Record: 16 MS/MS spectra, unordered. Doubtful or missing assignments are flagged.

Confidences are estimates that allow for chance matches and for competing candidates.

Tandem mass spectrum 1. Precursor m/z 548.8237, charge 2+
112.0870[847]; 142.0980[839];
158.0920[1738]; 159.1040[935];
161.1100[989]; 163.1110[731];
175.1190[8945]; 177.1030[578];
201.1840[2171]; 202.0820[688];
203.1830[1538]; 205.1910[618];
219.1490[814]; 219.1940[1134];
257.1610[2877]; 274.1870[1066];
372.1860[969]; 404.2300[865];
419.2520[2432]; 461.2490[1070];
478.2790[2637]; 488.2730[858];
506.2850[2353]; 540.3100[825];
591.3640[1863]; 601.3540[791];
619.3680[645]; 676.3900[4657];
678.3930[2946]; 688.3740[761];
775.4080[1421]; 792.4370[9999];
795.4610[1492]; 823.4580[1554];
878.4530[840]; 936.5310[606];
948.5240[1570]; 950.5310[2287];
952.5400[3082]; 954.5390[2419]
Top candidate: [+304.2054]-NSLGFVR [99%]
Mods: an iTRAQ 8-plex tag on the N-terminus; Error: -1.4 ppm; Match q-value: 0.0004; Taxon: Phaeodactylum tricornutum
Fragment annotation: immonium R-NH3 at 112.0870, y1-NH3+ at 158.0920, y1+ at 175.1190, y2-NH3+ at 257.1610, y2+ at 274.1870, y3-NH3+ at 404.2300, b1+ at 419.2520, y4-NH3+ at 461.2490, y4+ at 478.2790, b2-H2O+ at 488.2730, b2+ at 506.2850, precursor-NH3++ at 540.3100, y5+ at 591.3640, b3-H2O+ at 601.3540, b3+ at 619.3680, b4+ at 676.3900, y6+ at 678.3930, a5+ at 795.4610, b5+ at 823.4580

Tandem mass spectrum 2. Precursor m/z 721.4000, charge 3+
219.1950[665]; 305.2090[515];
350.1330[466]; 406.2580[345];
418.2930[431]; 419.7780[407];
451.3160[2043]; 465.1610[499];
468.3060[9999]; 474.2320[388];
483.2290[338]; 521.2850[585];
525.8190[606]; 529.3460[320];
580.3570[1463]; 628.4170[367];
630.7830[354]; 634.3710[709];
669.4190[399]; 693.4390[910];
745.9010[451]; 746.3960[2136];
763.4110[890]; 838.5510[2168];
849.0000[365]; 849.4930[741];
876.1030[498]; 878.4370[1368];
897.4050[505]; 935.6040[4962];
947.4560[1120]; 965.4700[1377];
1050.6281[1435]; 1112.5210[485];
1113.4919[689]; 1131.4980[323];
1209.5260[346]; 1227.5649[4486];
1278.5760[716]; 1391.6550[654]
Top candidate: [+304.2054]-TDLEDSFDPPLVQILR [90%]
Mods: an iTRAQ 8-plex tag on the N-terminus; Error: +9.6 ppm; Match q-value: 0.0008; Taxon: Phaeodactylum tricornutum
Fragment annotation: internal DSF at 350.1330, b1+ at 406.2580, y7++ at 419.7780, internal DSFD at 465.1610, y8++ at 468.3060, b2+ at 521.2850, y9++ at 525.8190, y4+ at 529.3460, y5+ at 628.4170, b3+ at 634.3710, b4+ at 763.4110, y7+ at 838.5510, b5+ at 878.4370, y8+ at 935.6040, b6-H2O+ at 947.4560, b6+ at 965.4700, y9+ at 1050.6281, b8+ at 1227.5649

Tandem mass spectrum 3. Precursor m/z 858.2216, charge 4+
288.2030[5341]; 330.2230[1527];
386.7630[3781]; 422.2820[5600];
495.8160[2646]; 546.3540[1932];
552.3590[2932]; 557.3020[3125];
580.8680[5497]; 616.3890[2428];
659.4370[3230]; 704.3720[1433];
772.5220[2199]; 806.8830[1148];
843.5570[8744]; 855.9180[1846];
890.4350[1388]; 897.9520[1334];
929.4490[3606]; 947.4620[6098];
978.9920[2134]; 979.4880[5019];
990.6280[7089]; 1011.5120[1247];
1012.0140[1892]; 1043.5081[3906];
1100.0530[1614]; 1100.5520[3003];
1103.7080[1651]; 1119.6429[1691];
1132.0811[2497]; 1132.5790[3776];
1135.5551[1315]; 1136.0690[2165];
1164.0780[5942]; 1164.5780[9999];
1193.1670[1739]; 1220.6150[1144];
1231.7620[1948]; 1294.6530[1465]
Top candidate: [+304.2054]-LQLLAFIGALEVFVM[+15.9949]RDFVGGEFPGDLR [99%]
Mods: an iTRAQ 8-plex tag on the N-terminus and oxidation on M15; Error: +2.9 ppm; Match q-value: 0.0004; Taxon: Phaeodactylum tricornutum
Fragment annotation: y2+ at 288.2030, b2+ at 546.3540, y5+ at 557.3020, b3+ at 659.4370, y6+ at 704.3720, b4+ at 772.5220, b5+ at 843.5570, y15++ at 855.9180, y8+ at 890.4350, y16++ at 929.4490, y9+ at 947.4620, y17++ at 978.9920, b6+ at 990.6280, y18-CH4SO++ at 1011.5120, y18-CH4SO++ isotope at 1012.0140, y18++ at 1043.5081, y19++ at 1100.0530, y19++ isotope at 1100.5520, b7+ at 1103.7080, y21-CH4SO++ at 1132.0811, y21-CH4SO++ isotope at 1132.5790, y20++ at 1135.5551, y21++ at 1164.0780, y21++ isotope at 1164.5780, y22++ at 1220.6150, b9+ at 1231.7620

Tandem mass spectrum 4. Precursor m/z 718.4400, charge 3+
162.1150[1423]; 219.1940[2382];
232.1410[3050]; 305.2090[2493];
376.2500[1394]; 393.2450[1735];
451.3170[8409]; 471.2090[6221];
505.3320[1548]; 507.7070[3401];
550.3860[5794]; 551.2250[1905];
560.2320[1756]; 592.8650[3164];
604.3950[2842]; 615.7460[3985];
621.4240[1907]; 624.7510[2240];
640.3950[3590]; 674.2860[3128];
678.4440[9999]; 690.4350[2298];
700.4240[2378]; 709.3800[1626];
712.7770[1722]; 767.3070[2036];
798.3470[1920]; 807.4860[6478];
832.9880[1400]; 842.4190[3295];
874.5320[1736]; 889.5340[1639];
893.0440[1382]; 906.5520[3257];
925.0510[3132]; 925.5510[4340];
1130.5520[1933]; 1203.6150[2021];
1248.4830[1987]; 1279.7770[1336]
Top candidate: [+304.2054]-AINVTAPGGGPIK[+304.2054]PPR [90%]
Mods: an iTRAQ 8-plex tag on the N-terminus and an iTRAQ 8-plex tag on K13; Error: +1.9 ppm; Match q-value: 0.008; Taxon: Phaeodactylum tricornutum
Fragment annotation: b1+ at 376.2500, y10++ at 640.3950, y14++ at 832.9880, b6+ at 874.5320, y15++ at 889.5340, b13++ at 893.0440, y10+ at 1279.7770

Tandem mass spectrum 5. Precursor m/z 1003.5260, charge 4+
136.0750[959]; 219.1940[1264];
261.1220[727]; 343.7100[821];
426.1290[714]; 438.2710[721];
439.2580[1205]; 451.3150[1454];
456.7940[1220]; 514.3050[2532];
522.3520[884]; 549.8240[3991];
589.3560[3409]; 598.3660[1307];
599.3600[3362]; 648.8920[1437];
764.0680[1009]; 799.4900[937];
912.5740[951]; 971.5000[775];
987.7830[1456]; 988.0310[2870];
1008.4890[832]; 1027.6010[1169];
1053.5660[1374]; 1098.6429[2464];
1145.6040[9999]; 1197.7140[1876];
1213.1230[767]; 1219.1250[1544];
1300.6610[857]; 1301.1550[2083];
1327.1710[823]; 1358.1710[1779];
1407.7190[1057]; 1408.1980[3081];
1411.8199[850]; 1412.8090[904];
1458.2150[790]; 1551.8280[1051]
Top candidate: [+304.2054]-GVQPLLDAVVDYM[+15.9949]PSPLEVEAIRGIDEADQPVVR [90%]
Mods: an iTRAQ 8-plex tag on the N-terminus and oxidation on M13; Error: -5.7 ppm; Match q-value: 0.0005; Taxon: Phaeodactylum tricornutum
Fragment annotation: immonium Y at 136.0750, internal DYM[+15.9949] at 426.1290, internal VQPL at 438.2710, internal PLLD at 439.2580, b3+ at 589.3560, y5+ at 598.3660, y21+++ at 764.0680, b5+ at 799.4900, b6+ at 912.5740, b7+ at 1027.6010, y19++ at 1053.5660, b8+ at 1098.6429, y21++ at 1145.6040, b9+ at 1197.7140, y22++ at 1219.1250, y23++ at 1300.6610, y23++ isotope at 1301.1550, y24++ at 1358.1710, y25++ at 1407.7190, b11+ at 1411.8199

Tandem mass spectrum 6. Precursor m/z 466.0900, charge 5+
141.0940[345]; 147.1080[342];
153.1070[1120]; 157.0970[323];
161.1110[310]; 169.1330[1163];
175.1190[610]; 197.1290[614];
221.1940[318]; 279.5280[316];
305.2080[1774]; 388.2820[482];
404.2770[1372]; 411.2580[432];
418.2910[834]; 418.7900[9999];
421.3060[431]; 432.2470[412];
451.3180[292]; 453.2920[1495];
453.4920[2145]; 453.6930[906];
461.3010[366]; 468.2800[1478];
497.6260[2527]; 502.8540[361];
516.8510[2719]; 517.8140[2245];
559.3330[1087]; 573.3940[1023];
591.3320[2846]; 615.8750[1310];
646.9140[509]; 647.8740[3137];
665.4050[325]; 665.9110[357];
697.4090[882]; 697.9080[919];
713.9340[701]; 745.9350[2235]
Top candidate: [+304.2054]-VK[+304.2054]PVLM[+15.9949]VNK[+304.2054]VDR [99%]
Mods: an iTRAQ 8-plex tag on the N-terminus, an iTRAQ 8-plex tag on K2, oxidation on M6 and an iTRAQ 8-plex tag on K9; Error: -8.5 ppm; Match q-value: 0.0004; Taxon: Phaeodactylum tricornutum
Fragment annotation: internal PV-CO at 169.1330, y1+ at 175.1190, internal PV at 197.1290, b1+ at 404.2770, y4++ at 411.2580, b2++ at 418.7900, y8+++ at 432.2470, precursor-CH4SO^5 at 453.2920, precursor-CH4SO^5 isotope at 453.4920, precursor-CH4SO^5 2nd isotope at 453.6930, y5++ at 468.2800, y10+++ at 497.6260, b4++ at 516.8510, y6++ at 517.8140, y7-CH4SO++ at 559.3330, b5++ at 573.3940, y7++ at 591.3320, y8-CH4SO++ at 615.8750, b6++ at 646.9140, y8++ at 647.8740, y9-CH4SO++ at 665.4050, y9-CH4SO++ isotope at 665.9110, y9++ at 697.4090, y9++ isotope at 697.9080, y10-CH4SO++ at 713.9340, y10++ at 745.9350

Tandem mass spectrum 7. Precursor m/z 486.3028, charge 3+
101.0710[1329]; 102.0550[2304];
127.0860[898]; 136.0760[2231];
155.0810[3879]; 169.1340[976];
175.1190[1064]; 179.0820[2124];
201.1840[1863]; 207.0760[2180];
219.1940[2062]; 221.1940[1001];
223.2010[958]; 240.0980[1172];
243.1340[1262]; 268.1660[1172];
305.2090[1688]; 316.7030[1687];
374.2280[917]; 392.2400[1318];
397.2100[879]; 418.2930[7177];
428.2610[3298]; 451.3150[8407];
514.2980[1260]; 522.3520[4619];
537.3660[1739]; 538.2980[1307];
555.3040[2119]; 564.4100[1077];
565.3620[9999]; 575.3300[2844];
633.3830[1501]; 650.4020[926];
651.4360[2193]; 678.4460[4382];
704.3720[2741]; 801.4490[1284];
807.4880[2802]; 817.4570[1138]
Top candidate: [+304.2054]-LFLEQAK[+304.2054] [99%]
Mods: an iTRAQ 8-plex tag on the N-terminus and an iTRAQ 8-plex tag on K7; Error: -3.1 ppm; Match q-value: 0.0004; Taxon: Phaeodactylum tricornutum
Fragment annotation: immonium Q at 101.0710, immonium E at 102.0550, internal LE at 243.1340, whole tag at 305.2090, b1+ at 418.2930, y1+ at 451.3150, y2+ at 522.3520, a2+ at 537.3660, b2+ at 565.3620, y3-NH3+ at 633.3830, b3+ at 678.4460, b4+ at 807.4880

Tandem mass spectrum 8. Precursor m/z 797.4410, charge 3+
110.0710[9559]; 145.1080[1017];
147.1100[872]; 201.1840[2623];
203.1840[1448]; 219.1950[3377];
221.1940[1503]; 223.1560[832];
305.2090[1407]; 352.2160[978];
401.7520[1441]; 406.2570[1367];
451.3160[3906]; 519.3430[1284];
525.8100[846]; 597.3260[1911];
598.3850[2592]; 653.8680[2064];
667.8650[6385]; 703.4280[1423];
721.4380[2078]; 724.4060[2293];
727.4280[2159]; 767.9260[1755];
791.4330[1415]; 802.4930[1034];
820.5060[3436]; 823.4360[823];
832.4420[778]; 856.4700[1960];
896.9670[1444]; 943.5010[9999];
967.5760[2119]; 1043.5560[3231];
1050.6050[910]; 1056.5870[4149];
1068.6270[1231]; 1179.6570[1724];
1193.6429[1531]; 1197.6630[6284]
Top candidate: [+304.2054]-TLTTVFTEHLSEEFK[+304.2054] [99%]
Mods: an iTRAQ 8-plex tag on the N-terminus and an iTRAQ 8-plex tag on K15; Error: +0.9 ppm; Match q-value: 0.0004; Taxon: Phaeodactylum tricornutum
Fragment annotation: immonium H at 110.0710, b1+ at 406.2570, y1+ at 451.3160, b2+ at 519.3430, y7++ at 597.3260, y2+ at 598.3850, b9++ at 667.8650, b4-H2O+ at 703.4280, b4+ at 721.4380, b10++ at 724.4060, y3+ at 727.4280, b11++ at 767.9260, precursor-H2O+++ at 791.4330, b5-H2O+ at 802.4930, b5+ at 820.5060, b12-H2O++ at 823.4360, b12++ at 832.4420, y4+ at 856.4700, b13++ at 896.9670, y5+ at 943.5010, b6+ at 967.5760, b7-H2O+ at 1050.6050, y6+ at 1056.5870, b7+ at 1068.6270, b8-H2O+ at 1179.6570, y7+ at 1193.6429, b8+ at 1197.6630

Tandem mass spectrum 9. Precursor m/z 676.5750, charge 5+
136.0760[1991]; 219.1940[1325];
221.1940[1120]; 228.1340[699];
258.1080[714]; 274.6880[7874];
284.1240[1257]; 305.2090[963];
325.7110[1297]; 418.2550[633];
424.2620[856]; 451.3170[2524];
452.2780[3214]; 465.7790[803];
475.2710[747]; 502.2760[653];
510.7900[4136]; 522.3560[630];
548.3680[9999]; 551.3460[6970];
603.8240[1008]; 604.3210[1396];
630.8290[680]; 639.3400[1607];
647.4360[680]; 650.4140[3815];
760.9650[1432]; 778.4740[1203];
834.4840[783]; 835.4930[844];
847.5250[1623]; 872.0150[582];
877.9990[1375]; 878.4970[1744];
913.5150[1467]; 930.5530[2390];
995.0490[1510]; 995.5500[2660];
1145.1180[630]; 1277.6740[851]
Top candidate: [+304.2054]-FVVQGNAADAIYASM[+15.9949]GK[+304.2054]TPADVPK[+304.2054] [99%]
Mods: an iTRAQ 8-plex tag on the N-terminus, oxidation on M15, an iTRAQ 8-plex tag on K17 and an iTRAQ 8-plex tag on K24; Error: -1.0 ppm; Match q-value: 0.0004; Taxon: Phaeodactylum tricornutum
Fragment annotation: immonium Y at 136.0760, internal VQ at 228.1340, internal AAD at 258.1080, y2++ at 274.6880, internal PAD at 284.1240, whole tag at 305.2090, y1+ at 451.3170, b1+ at 452.2780, y6++ at 465.7790, y2+ at 548.3680, b2+ at 551.3460, y3+ at 647.4360, b3+ at 650.4140, y9++ at 760.9650, b4+ at 778.4740, y10++ at 834.4840, b5+ at 835.4930, y11++ at 877.9990, y11++ isotope at 878.4970, y12++ at 913.5150, y6+ at 930.5530, y13++ at 995.0490, y13++ isotope at 995.5500, b10+ at 1277.6740

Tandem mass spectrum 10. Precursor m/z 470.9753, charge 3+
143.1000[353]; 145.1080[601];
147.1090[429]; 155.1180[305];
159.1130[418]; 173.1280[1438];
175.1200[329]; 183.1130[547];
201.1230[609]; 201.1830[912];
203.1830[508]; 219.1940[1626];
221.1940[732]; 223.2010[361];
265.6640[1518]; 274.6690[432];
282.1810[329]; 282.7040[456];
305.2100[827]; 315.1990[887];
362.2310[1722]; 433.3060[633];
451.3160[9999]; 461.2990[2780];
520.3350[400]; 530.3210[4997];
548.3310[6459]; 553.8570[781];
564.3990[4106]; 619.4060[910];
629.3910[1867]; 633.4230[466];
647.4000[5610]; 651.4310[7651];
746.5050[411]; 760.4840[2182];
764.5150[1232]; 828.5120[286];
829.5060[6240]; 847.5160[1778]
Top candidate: [+304.2054]-GVSVLSIK[+304.2054] [99%]
Mods: an iTRAQ 8-plex tag on the N-terminus and an iTRAQ 8-plex tag on K8; Error: -1.9 ppm; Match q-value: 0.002
Fragment annotation: internal LS-CO at 173.1280, internal LS-H2O at 183.1130, internal LS at 201.1230, y2++ at 282.7040, whole tag at 305.2100, b1+ at 362.2310, a2+ at 433.3060, y1+ at 451.3160, b2+ at 461.2990, a3+ at 520.3350, b3-H2O+ at 530.3210, b3+ at 548.3310, y2+ at 564.3990, a4+ at 619.4060, b4-H2O+ at 629.3910, y3-H2O+ at 633.4230, b4+ at 647.4000, y3+ at 651.4310, y4-H2O+ at 746.5050, b5+ at 760.4840, y4+ at 764.5150, b6-H2O+ at 829.5060, b6+ at 847.5160

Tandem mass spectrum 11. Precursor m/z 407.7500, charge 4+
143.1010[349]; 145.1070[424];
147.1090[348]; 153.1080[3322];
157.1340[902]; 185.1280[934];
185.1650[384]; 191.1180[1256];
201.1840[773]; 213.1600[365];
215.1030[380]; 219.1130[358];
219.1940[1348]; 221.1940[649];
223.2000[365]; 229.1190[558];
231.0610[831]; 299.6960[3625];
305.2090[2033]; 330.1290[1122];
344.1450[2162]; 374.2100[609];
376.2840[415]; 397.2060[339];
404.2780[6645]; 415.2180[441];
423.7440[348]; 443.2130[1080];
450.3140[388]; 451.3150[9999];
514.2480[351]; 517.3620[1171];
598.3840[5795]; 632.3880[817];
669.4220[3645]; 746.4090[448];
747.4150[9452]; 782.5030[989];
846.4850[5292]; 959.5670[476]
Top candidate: [+304.2054]-VLDDVLAFK[+304.2054] [99%]
Mods: an iTRAQ 8-plex tag on the N-terminus and an iTRAQ 8-plex tag on K9; Error: -6.0 ppm; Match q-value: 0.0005; Taxon: Phaeodactylum tricornutum
Fragment annotation: internal LA-CO at 157.1340, internal LA at 185.1280, internal VL-CO at 185.1650, internal AF-CO at 191.1180, internal VL at 213.1600, internal DV at 215.1030, internal AF at 219.1130, internal LD at 229.1190, internal DD at 231.0610, y2++ at 299.6960, whole tag at 305.2090, internal DDV at 330.1290, internal LDD at 344.1450, a1+ at 376.2840, b1+ at 404.2780, internal LDDV at 443.2130, y1+ at 451.3150, b2+ at 517.3620, y2+ at 598.3840, b3+ at 632.3880, y3+ at 669.4220, b4+ at 747.4150, y4+ at 782.5030, b5+ at 846.4850, b6+ at 959.5670

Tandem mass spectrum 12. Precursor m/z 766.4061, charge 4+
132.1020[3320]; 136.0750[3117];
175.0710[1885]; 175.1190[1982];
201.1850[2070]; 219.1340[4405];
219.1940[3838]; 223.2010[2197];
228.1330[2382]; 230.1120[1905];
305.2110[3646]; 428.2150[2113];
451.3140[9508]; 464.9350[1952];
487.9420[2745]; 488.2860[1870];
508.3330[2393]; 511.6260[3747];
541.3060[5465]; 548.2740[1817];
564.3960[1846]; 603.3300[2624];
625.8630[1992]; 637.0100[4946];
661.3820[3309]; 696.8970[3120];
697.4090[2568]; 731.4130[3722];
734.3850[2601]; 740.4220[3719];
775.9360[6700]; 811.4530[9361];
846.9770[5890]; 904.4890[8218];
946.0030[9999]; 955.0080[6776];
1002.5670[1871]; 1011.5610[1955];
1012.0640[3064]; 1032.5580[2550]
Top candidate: [+304.2054]-QK[+304.2054]DQAAAASAAADTISTLDAFTSSL [99%]
Mods: an iTRAQ 8-plex tag on the N-terminus and an iTRAQ 8-plex tag on K2; Error: -2.5 ppm; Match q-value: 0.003; Taxon: Phaeodactylum tricornutum
Fragment annotation: y1+ at 132.1020, internal SS at 175.0710, y2+ at 219.1340, internal AAS at 230.1120, whole tag at 305.2110, b6++ at 625.8630, b7++ at 661.3820, b8++ at 696.8970, b9-H2O++ at 731.4130, b9++ at 740.4220, b10++ at 775.9360, b11++ at 811.4530, b12++ at 846.9770, b13++ at 904.4890, b14-H2O++ at 946.0030, b14++ at 955.0080, b15-H2O++ at 1002.5670, b15++ at 1011.5610, b15++ isotope at 1012.0640

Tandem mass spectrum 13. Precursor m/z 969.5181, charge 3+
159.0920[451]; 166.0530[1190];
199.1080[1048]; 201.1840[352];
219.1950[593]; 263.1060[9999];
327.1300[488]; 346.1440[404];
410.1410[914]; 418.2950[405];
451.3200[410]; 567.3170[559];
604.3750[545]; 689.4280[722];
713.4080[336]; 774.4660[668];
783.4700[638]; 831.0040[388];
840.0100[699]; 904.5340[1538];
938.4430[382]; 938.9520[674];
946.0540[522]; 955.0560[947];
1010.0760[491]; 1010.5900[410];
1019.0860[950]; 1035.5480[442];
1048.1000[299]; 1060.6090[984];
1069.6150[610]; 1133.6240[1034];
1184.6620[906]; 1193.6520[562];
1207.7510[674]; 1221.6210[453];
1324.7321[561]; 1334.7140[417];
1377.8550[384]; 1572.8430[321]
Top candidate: [+304.2054]-VNLEAM[+15.9949]GWLPDNLPAEFTHK[+304.2054] [90%]
Mods: an iTRAQ 8-plex tag on the N-terminus, oxidation on M6 and an iTRAQ 8-plex tag on K20; Error: +2.3 ppm; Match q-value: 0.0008; Taxon: Phaeodactylum tricornutum
Fragment annotation: immonium W at 159.0920, y1+ at 451.3200, y7++ at 567.3170, y3+ at 689.4280, b7+ at 1035.5480, y7+ at 1133.6240, b8+ at 1221.6210, b9+ at 1334.7140, y11+ at 1572.8430

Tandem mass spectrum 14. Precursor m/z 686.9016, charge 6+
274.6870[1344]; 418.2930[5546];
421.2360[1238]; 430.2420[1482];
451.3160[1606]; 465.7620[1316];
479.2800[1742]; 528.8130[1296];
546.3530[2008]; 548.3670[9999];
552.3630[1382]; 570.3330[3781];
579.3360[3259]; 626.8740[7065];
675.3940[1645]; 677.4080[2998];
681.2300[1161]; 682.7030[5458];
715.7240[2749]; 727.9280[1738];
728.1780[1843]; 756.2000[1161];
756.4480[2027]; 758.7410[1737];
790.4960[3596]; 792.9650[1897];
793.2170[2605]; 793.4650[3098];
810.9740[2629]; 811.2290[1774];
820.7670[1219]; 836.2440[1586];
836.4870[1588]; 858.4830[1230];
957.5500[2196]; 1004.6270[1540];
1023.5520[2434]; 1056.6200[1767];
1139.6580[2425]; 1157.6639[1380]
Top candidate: [+304.2054]-LQETTAFLLEALK[+304.2054]ENK[+304.2054]PEHAFLQTK[+304.2054] [60%]
Fragment annotation: b1+ at 418.2930, y1+ at 451.3160, b2+ at 546.3530, y2+ at 552.3630, b3+ at 675.3940

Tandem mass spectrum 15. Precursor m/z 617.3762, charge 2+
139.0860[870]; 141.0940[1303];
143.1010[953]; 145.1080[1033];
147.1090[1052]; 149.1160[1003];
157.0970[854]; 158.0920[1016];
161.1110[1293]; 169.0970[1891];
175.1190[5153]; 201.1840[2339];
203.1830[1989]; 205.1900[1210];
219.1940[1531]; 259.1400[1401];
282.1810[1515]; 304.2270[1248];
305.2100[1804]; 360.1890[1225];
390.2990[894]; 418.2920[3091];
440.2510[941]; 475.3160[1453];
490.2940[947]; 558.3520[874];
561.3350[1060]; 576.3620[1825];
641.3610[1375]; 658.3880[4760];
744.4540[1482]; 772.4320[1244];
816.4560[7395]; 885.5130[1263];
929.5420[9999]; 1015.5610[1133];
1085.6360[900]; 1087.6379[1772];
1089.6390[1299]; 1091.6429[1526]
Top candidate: [+304.2054]-IGTPALTTR [99%]
Mods: an iTRAQ 8-plex tag on the N-terminus; Error: -1.4 ppm; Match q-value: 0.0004; Taxon: Phaeodactylum tricornutum
Fragment annotation: y1-NH3+ at 158.0920, internal PA at 169.0970, y1+ at 175.1190, y2-NH3+ at 259.1400, internal PAL at 282.1810, whole tag at 305.2100, y3-NH3+ at 360.1890, a1+ at 390.2990, b1+ at 418.2920, b2+ at 475.3160, y4+ at 490.2940, b3-H2O+ at 558.3520, y5+ at 561.3350, b3+ at 576.3620, y6-NH3+ at 641.3610, y6+ at 658.3880, b5+ at 744.4540, y8+ at 816.4560

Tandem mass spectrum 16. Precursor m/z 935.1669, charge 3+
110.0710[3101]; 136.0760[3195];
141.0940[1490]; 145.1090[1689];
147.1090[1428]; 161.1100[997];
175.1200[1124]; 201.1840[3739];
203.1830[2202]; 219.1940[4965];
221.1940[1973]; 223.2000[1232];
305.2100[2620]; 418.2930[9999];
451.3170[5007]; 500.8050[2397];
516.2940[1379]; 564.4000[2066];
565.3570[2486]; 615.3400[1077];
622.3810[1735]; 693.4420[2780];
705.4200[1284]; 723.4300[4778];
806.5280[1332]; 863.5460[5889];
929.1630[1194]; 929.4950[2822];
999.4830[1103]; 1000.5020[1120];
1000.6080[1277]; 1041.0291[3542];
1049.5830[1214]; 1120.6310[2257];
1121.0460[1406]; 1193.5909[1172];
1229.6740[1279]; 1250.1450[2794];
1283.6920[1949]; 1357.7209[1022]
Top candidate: [+304.2054]-LFGTPGTAAYYQDNHGIEIK[+304.2054] [99%]
Mods: an iTRAQ 8-plex tag on the N-terminus and an iTRAQ 8-plex tag on K20; Error: -0.5 ppm; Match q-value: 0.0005; Taxon: Phaeodactylum tricornutum
Fragment annotation: immonium H at 110.0710, immonium Y at 136.0760, whole tag at 305.2100, b1+ at 418.2930, y1+ at 451.3170, y6++ at 500.8050, y2+ at 564.4000, b2+ at 565.3570, y8++ at 615.3400, b3+ at 622.3810, y3+ at 693.4420, b4-H2O+ at 705.4200, b4+ at 723.4300, y4+ at 806.5280, y5+ at 863.5460, precursor-H2O+++ at 929.1630, precursor-NH3+++ at 929.4950, b16++ at 999.4830, y6+ at 1000.6080, y16++ at 1041.0291, b8+ at 1049.5830, b9+ at 1120.6310, y19++ at 1193.5909, y8+ at 1229.6740, b10+ at 1283.6920, y9+ at 1357.7209

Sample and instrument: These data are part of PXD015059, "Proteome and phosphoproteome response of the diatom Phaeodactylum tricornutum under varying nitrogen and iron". Organism(s): Phaeodactylum tricornutum. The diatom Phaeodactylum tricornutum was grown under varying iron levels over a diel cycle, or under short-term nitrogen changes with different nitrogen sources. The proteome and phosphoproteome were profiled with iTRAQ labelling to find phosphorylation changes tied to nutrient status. Enzyme: trypsin. MS used: LTQ Orbitrap Velos.